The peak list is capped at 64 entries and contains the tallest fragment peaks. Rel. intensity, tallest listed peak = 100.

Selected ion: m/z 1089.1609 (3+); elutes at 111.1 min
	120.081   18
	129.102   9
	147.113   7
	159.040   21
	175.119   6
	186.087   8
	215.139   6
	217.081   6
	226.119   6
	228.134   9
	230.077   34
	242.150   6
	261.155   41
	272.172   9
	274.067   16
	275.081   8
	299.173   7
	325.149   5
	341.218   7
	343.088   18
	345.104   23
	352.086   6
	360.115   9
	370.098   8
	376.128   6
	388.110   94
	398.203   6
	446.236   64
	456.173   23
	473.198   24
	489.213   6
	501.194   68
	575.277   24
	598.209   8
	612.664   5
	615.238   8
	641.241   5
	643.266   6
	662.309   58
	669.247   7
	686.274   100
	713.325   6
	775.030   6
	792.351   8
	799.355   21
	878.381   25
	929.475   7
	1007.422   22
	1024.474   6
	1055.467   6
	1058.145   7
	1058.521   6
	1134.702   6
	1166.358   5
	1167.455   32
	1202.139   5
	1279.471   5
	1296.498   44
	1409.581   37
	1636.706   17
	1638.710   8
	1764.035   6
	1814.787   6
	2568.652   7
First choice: [Carbamyl]-DDNINALTNC[Carbamidomethyl]ITQLNLLEC[Carbamidomethyl]ESESEGQNK
Estimated confidence: 99%
Modified residues: carbamylation on the N-terminus, carbamidomethylation on C10 and carbamidomethylation on C19; Molecular formula: C130H213N39O55S2; Precursor mass error: +3.0 ppm; Order taken from the database: T8-L14, N15-L16, S21-E22, G25-Q26
Marked peaks: 147.113 (y1), 261.155 (y2), 446.236 (y4), 575.277 (y5), 662.309 (y6), 878.381 (y8), 1007.422 (y9), 1167.455 (y10), 1296.498 (y11), 1409.581 (y12), 1636.706 (y14), 159.040 (b1), 274.067 (b2), 388.110 (b3), 501.194 (b4), 615.238 (b5), 686.274 (b6), 799.355 (b7), 129.102 (y1-H2O), 1279.471 (y11-NH3), 370.098 (b3-H2O), 598.209 (b5-NH3), 669.247 (b6-NH3), 360.115 (a3), 473.198 (a4), 186.087 (internal-NA), 215.139 (internal-LT), 217.081 (internal-ES), 228.134 (internal-NI), 230.077 (internal-DN), 242.150 (internal-QL), 275.081 (internal-NC[Carbamidomethyl]), 299.173 (internal-INA), 341.218 (internal-LNL), 376.128 (internal-TNC[Carbamidomethyl]), 489.213 (internal-LTNC[Carbamidomethyl])

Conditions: Derived from Homo sapiens. Experimental condition: method: Q Exactive. The digesting enzyme was trypsin. MS2 fragmentation method: HCD.